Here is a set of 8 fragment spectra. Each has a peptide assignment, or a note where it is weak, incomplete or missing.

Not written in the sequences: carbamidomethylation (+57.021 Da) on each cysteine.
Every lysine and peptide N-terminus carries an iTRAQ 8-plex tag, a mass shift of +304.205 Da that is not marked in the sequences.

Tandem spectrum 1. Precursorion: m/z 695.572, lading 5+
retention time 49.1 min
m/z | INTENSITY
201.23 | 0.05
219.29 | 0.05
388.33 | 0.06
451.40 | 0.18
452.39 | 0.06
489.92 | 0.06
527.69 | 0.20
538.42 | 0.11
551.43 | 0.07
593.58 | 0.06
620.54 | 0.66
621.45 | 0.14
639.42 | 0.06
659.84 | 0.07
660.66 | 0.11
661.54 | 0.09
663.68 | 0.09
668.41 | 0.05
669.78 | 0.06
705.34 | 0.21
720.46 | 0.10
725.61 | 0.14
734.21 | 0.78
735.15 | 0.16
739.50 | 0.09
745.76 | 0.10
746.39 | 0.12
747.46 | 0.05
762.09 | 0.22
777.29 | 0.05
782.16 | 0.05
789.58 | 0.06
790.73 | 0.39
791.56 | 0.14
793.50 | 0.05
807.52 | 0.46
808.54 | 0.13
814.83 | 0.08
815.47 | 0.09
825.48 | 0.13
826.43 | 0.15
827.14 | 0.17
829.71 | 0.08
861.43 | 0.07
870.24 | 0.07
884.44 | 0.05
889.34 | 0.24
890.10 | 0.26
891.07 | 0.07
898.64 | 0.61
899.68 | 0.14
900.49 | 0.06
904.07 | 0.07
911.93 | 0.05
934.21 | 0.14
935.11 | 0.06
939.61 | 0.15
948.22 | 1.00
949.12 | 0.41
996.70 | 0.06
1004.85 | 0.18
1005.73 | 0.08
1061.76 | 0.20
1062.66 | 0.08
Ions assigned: none
Peptide call: no peptide assigned

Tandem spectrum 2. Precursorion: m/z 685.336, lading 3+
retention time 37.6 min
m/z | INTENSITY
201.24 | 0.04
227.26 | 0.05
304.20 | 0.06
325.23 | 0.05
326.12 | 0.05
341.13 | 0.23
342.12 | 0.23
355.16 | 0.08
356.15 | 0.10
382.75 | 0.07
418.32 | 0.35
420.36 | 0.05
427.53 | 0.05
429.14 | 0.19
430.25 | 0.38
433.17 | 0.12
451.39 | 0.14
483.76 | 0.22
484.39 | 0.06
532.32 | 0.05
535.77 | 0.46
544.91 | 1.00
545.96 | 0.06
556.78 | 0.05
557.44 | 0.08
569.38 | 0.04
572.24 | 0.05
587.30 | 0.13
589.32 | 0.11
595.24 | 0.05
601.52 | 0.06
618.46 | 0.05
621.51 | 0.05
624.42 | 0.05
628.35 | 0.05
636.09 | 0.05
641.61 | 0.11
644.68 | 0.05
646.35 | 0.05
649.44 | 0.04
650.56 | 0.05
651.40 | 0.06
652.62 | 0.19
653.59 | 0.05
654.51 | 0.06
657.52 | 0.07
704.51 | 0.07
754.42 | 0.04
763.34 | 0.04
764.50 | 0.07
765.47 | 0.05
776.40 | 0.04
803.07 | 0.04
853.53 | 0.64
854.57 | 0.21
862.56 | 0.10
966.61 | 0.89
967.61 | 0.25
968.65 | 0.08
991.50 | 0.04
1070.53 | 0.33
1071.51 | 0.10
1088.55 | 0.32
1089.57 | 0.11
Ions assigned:
| m/z | ion |
|---|---|
| 304.20 | y2 |
| 433.17 | y3 |
| 532.32 | y4 |
| 589.32 | y5 |
| 704.51 | y6 |
| 862.56 | y8 |
| 991.50 | y9 |
| 1088.55 | y10 |
| 544.91 | y10 2+ |
| 601.52 | y11 2+ |
| 420.36 | b1 |
| 853.53 | b5 |
| 966.61 | b6 |
| 535.77 | y10-H2O 2+ |
| 764.50 | b4-H2O |
| 754.42 | a4 |
| 854.57 | b5 iso1 |
| 967.61 | b6 iso1 |
| 1089.57 | y10 iso1 |
Peptide call: DNFTAIPEGTN[Deamidated]GVEER (0.98)
Monoisotopic mass: 2052.9907 Da; Cleavages seen: 10 of 15; Source protein: Dihydropyrimidinase-related protein 3 (Dpysl3, Q62952)

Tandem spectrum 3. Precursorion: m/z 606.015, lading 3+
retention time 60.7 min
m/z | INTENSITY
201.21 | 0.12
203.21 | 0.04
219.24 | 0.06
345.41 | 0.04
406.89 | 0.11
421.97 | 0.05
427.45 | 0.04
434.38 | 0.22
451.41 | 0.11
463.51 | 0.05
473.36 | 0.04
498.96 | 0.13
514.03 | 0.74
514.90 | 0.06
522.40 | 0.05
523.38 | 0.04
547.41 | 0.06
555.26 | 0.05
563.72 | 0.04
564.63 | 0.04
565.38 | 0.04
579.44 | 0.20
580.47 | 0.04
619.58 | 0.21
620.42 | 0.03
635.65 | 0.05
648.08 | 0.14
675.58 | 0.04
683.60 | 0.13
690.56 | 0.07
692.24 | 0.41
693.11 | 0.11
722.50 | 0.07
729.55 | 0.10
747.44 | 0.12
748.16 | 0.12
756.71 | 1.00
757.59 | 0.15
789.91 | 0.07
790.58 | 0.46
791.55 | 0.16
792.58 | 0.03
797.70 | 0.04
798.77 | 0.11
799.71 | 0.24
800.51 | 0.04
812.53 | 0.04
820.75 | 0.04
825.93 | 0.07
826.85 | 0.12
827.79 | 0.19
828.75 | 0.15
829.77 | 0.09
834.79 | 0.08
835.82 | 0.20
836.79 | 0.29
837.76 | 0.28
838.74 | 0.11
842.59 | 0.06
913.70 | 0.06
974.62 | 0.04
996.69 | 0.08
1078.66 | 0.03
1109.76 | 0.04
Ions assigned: none
Peptide call: unidentified

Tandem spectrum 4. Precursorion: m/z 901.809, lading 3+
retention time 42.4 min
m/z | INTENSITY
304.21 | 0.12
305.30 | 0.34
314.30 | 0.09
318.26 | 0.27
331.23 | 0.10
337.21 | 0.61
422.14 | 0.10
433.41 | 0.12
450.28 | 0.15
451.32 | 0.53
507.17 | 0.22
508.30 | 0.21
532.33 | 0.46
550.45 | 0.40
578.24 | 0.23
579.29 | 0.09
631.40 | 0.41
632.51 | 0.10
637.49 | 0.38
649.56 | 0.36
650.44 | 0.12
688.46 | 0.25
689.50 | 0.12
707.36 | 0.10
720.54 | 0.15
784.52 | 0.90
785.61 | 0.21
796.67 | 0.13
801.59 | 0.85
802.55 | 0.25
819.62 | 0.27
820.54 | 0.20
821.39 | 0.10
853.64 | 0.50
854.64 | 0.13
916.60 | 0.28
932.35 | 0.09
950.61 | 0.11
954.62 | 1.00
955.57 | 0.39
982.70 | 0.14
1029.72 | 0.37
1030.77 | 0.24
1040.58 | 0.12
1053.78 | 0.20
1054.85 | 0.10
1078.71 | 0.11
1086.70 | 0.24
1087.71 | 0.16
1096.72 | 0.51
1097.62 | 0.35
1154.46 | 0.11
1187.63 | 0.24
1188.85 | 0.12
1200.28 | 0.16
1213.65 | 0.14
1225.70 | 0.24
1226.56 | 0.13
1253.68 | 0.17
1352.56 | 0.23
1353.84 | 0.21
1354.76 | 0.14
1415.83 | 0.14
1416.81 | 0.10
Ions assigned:
| m/z | ion |
|---|---|
| 451.32 | y1 |
| 637.49 | y3 |
| 784.52 | y4 |
| 954.62 | y6 |
| 1053.78 | y7 |
| 1213.65 | y8 |
| 1415.83 | y10 |
| 532.33 | b3 |
| 631.40 | b4 |
| 688.46 | b5 |
| 801.59 | b6 |
| 916.60 | b7 |
| 1029.72 | b8 |
| 1187.63 | b10 |
| 433.41 | b2 or y1-H2O |
| 1086.70 | b9 or y18 2+ |
| 632.51 | b4 iso1 |
| 689.50 | b5 iso1 |
| 785.61 | y4 iso1 |
| 802.55 | b6 iso1 |
| 955.57 | y6 iso1 |
| 1030.77 | b8 iso1 |
| 1054.85 | y7 iso1 |
| 1416.81 | y10 iso1 |
Peptide call: GAVVGIDLGTTN[Deamidated]SCVAVM[Oxidation]EGK (0.70); or GAVVGIDLGTTNSCVAVM[Oxidation]EGK selected as M+1 (0.20)
Source protein: Stress-70 protein, mitochondrial (Hspa9, P48721)

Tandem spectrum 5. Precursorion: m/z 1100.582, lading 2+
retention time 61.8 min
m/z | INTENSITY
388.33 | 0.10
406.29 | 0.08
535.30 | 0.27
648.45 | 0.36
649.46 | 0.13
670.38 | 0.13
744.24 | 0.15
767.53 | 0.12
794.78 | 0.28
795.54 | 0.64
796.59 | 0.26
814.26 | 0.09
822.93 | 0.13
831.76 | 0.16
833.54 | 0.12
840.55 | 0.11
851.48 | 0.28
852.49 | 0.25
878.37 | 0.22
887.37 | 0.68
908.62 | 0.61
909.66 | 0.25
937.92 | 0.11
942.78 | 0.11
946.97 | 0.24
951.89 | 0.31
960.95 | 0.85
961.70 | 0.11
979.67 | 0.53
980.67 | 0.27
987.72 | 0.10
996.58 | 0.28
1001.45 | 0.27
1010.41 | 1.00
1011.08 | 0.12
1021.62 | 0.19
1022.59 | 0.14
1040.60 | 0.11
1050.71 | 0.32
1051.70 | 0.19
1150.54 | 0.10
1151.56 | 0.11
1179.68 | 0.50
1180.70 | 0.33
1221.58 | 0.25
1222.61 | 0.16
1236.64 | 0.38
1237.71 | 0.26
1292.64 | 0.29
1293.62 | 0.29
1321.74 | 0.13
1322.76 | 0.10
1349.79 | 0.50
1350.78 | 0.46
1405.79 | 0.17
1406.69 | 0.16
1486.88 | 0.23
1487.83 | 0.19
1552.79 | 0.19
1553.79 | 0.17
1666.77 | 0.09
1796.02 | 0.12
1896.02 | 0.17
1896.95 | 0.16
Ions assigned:
| m/z | ion |
|---|---|
| 851.48 | y7 |
| 1021.62 | y9 |
| 1150.54 | y10 |
| 1221.58 | y11 |
| 1292.64 | y12 |
| 1405.79 | y13 |
| 1552.79 | y14 |
| 406.29 | b1 |
| 535.30 | b2 |
| 648.45 | b3 |
| 795.54 | b4 |
| 908.62 | b5 |
| 979.67 | b6 |
| 1050.71 | b7 |
| 1179.68 | b8 |
| 1236.64 | b9 |
| 1349.79 | b10 |
| 1486.88 | b11 |
| 887.37 | b14 2+ |
| 1010.41 | b16 2+ |
| 961.70 | b6-H2O |
| 767.53 | a4 |
| 833.54 | y15 2+ or y7-H2O |
| 649.46 | b3 iso1 |
| 796.59 | b4 iso1 |
| 909.66 | b5 iso1 |
| 980.67 | b6 iso1 |
| 1022.59 | y9 iso1 |
| 1051.70 | b7 iso1 |
| 1180.70 | b8 iso1 |
| 1222.61 | y11 iso1 |
| 1237.71 | b9 iso1 |
| 1293.62 | y12 iso1 |
| 1350.78 | b10 iso1 |
| 1406.69 | y13 iso1 |
| 1487.83 | b11 iso1 |
| 1553.79 | y14 iso1 |
Peptide call: TELFIAAEGIHTGQFVY (0.99)
Monoisotopic mass: 2199.1519 Da; Cleavages seen: 13 of 16

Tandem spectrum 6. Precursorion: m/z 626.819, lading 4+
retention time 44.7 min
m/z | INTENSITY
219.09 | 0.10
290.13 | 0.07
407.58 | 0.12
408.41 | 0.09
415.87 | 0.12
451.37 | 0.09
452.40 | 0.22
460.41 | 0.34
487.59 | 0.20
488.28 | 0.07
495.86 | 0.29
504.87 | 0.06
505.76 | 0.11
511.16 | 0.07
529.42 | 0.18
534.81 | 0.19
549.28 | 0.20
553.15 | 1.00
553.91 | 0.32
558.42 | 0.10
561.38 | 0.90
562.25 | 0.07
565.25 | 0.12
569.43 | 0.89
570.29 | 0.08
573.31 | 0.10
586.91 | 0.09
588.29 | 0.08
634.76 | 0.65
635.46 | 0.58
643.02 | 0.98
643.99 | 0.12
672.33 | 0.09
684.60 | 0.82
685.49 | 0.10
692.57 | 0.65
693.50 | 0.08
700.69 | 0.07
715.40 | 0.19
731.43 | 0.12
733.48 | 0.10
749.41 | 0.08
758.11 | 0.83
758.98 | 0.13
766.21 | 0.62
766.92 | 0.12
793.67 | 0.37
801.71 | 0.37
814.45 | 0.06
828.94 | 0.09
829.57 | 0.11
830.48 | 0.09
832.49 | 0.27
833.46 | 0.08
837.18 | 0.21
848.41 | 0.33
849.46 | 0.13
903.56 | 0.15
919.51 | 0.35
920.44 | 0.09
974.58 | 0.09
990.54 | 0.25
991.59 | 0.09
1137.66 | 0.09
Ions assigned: none
Peptide call: unknown

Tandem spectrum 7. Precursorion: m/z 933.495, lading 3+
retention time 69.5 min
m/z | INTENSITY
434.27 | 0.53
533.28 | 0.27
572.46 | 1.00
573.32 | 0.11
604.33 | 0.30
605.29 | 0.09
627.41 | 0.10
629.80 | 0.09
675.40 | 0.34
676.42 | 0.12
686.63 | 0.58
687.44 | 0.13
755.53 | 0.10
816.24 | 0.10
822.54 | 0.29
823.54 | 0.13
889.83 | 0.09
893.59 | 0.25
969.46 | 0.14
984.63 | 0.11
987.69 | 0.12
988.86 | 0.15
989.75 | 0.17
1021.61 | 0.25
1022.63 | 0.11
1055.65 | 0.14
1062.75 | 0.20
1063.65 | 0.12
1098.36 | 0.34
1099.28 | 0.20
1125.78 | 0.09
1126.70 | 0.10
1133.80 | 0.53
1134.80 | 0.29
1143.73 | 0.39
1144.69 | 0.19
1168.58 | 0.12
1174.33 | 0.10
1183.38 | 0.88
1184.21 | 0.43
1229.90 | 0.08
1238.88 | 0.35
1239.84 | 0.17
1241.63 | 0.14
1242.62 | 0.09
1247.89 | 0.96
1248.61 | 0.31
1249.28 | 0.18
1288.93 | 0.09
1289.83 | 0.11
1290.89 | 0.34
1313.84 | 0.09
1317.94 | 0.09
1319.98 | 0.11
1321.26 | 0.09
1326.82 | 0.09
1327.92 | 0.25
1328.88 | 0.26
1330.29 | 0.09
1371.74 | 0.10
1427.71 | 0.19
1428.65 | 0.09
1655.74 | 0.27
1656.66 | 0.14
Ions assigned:
| m/z | ion |
|---|---|
| 1143.73 | y11 |
| 572.46 | y11 2+ |
| 629.80 | y12 2+ |
| 1371.74 | y13 |
| 686.63 | y13 2+ |
| 816.24 | y16 2+ |
| 889.83 | y17 2+ |
| 988.86 | y19 2+ |
| 1062.75 | y20 2+ |
| 1098.36 | y21 2+ |
| 1133.80 | y22 2+ |
| 1183.38 | y23 2+ |
| 434.27 | b1 |
| 533.28 | b2 |
| 604.33 | b3 |
| 675.40 | b4 |
| 822.54 | b5 |
| 893.59 | b6 |
| 1021.61 | b7 |
| 1168.58 | b8 |
| 1427.71 | b11 |
| 1655.74 | b13 |
| 627.41 | y6-NH3 |
| 755.53 | y7-NH3 |
| 984.63 | y9-NH3 |
| 1055.65 | y10-NH3 |
| 1126.70 | y11-NH3 |
| 1174.33 | y23-H2O 2+ |
| 1125.78 | b19-H2O 2+ or y11-H2O |
| 605.29 | b3 iso1 |
| 676.42 | b4 iso1 |
| 823.54 | b5 iso1 |
| 1022.63 | b7 iso1 |
| 1144.69 | y11 iso1 |
| 1428.65 | b11 iso1 |
| 1656.66 | b13 iso1 |
Peptide call: EVAAFAQFGSDLDAATQQLLSRGV (0.90)
Monoisotopic mass: 2797.4553 Da; Cleavages seen: 11 of 23

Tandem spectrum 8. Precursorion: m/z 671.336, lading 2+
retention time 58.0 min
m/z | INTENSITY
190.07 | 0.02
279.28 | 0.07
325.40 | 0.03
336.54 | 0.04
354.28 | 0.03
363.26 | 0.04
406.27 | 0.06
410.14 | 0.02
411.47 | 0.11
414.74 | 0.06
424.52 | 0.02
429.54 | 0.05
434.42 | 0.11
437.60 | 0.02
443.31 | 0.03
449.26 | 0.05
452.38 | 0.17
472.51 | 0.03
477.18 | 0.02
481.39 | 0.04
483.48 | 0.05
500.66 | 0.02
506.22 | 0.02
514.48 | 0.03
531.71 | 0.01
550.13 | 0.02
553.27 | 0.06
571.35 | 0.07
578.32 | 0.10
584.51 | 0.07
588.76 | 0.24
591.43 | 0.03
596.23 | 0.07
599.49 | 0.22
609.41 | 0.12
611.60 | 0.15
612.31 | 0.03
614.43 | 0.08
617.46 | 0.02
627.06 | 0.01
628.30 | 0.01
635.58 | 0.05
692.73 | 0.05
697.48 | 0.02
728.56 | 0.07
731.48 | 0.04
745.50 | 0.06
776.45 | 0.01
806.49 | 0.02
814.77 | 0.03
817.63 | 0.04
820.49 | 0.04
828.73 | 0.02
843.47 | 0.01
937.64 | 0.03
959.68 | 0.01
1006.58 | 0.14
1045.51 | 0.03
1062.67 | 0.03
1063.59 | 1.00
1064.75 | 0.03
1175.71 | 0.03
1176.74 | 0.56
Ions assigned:
| m/z | ion |
|---|---|
| 279.28 | y2 |
| 614.43 | y5 |
| 452.38 | b1 |
| 599.49 | b2 |
| 728.56 | b3 |
| 843.47 | b4 |
| 1006.58 | b5 |
| 1063.59 | b6 |
| 1176.74 | b7 |
| 481.39 | y4-H2O |
| 1045.51 | b6-H2O |
| 424.52 | a1 |
| 1064.75 | b6 iso1 |
Peptide call: FFEDYGLF (0.99)
Monoisotopic mass: 1340.6596 Da; Cleavages seen: 7 of 7; Source protein: Heat shock protein 75 kDa, mitochondrial (Trap1, Q5XHZ0)

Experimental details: The sample was sourced from Rattus rattus. Enzyme used for proteolysis: trypsin. Which instrument and fragmentation? LTQ Orbitrap Velos and CID. Fragment m/z values are accurate only to about 0.5.